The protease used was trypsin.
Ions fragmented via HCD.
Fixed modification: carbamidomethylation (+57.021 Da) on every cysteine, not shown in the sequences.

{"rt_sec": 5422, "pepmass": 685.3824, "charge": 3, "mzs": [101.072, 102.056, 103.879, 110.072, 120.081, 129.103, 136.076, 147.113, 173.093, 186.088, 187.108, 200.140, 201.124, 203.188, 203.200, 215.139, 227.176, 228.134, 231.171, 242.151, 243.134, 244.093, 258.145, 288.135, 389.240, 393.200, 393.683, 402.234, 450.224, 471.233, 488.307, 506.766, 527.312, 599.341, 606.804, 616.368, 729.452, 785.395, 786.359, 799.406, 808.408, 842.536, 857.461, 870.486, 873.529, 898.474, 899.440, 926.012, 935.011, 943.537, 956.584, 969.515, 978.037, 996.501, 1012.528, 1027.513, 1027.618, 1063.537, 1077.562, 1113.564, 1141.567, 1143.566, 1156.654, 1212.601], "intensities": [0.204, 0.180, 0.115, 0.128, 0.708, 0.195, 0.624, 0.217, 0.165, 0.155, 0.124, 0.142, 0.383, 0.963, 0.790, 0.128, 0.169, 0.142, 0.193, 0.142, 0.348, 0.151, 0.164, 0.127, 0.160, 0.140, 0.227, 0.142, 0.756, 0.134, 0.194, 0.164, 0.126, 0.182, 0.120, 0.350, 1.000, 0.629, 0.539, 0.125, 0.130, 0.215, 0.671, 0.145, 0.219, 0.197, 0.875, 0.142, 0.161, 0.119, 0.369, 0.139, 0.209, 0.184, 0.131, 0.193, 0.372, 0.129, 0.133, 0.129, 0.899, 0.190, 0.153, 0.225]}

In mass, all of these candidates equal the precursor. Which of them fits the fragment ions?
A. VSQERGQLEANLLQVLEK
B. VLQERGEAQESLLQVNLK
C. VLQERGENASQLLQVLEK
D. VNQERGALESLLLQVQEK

VSQERGQLEANLLQVLEK, listed as A. The b and y ions that match come to 18 for A, 3 for B, 10 for C and 2 for D.

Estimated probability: 99%
Fragment ions: y6 729.45, b7 785.40, y9 1027.62, y8 956.58, y5 616.37, b11 1212.60, y1 147.11, y7 842.54, y17++ 978.04, immonium Q 101.07, b8 898.47, y1-H2O 129.10, y4 488.31, b9 1027.51, y5-NH3 599.34, immonium E 102.06, y2-H2O 258.15, y3 389.24, y10 1156.65, y15++ 870.49, y16-NH3++ 926.01, b7++ 393.20, y17-NH3++ 969.52, int. QERG 471.23, b2 187.11, b11++ 606.80